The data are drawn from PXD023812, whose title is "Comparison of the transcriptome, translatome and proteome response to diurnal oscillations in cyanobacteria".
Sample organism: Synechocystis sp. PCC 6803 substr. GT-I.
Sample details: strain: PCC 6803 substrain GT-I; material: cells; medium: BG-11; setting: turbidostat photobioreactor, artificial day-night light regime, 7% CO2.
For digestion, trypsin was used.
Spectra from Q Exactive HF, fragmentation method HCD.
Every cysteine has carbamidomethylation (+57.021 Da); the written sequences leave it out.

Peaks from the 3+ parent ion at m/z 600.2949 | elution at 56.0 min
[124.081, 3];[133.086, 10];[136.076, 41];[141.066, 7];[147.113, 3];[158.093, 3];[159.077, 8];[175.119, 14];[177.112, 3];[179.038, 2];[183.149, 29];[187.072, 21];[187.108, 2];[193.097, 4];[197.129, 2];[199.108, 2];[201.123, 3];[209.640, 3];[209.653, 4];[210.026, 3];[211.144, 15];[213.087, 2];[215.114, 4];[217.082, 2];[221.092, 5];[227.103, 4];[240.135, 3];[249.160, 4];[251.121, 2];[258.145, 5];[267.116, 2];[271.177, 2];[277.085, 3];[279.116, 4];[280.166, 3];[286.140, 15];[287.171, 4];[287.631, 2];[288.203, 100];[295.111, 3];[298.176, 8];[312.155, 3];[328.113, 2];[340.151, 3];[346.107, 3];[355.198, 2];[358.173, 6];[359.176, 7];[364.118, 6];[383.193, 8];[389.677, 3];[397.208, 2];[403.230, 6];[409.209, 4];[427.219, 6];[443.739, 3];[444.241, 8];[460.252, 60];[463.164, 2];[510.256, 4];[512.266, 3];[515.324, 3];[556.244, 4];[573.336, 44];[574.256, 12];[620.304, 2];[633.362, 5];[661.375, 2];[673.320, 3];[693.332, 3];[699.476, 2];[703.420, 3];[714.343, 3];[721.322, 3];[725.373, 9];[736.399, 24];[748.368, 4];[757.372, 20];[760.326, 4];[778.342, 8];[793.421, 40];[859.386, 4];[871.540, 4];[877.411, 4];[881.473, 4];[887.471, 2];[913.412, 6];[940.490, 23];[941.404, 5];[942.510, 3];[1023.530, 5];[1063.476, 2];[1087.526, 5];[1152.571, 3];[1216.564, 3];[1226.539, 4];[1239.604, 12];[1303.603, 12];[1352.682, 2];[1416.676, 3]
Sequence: ADVPLSEM[Oxidation]FGYIGDLR (99%)
Mods: oxidation on M8; Molecular formula: C80H123N19O26S; Mass error: +1.2 ppm; Intensity explained: 77%; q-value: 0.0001; Protein: Elongation factor G 1 (fusA, P28371); Position in protein: 642-657; Taxon: Synechocystis sp.
Ions assigned:
m/z 288.20: y2
m/z 460.25: y4
m/z 573.34: y5
m/z 136.08: immonium Y
m/z 793.42: y7
m/z 183.15: internal PL-CO
m/z 736.40: y6
m/z 940.49: y8
m/z 187.07: b2
m/z 757.37: y13^2
m/z 211.14: internal PL
m/z 286.14: b3
m/z 175.12: y1
m/z 1303.60: y11
m/z 574.26: internal PLSEM[Oxidation]
m/z 1239.60: y11-CH4SO
m/z 725.37: y13-CH4SO^2
m/z 298.18: internal PLS
m/z 159.08: a2
m/z 383.19: b4
m/z 427.22: internal PLSE
m/z 403.23: y3
m/z 364.12: internal SEM[Oxidation]
m/z 1087.53: y9
m/z 1023.53: y9-CH4SO
m/z 221.09: internal GY
m/z 258.15: a3
m/z 287.17: y5^2
m/z 193.10: internal GY-CO
m/z 1226.54: b11
m/z 748.37: y13-H2O^2
m/z 859.39: b8
m/z 312.16: internal DVP
m/z 280.17: internal PLS-H2O
m/z 721.32: internal PLSEM[Oxidation]F
m/z 1152.57: y10-CH4SO
m/z 1216.56: y10
m/z 158.09: y1-NH3
m/z 201.12: internal LS
m/z 277.09: internal EM[Oxidation]
m/z 346.11: internal SEM[Oxidation]-H2O
m/z 295.11: internal M[Oxidation]F
m/z 1416.68: y12
m/z 271.18: y2-NH3
m/z 267.12: internal M[Oxidation]F-CO
m/z 355.20: a4
m/z 1063.48: b10
m/z 197.13: internal VP
m/z 1352.68: y12-CH4SO
m/z 217.08: internal SE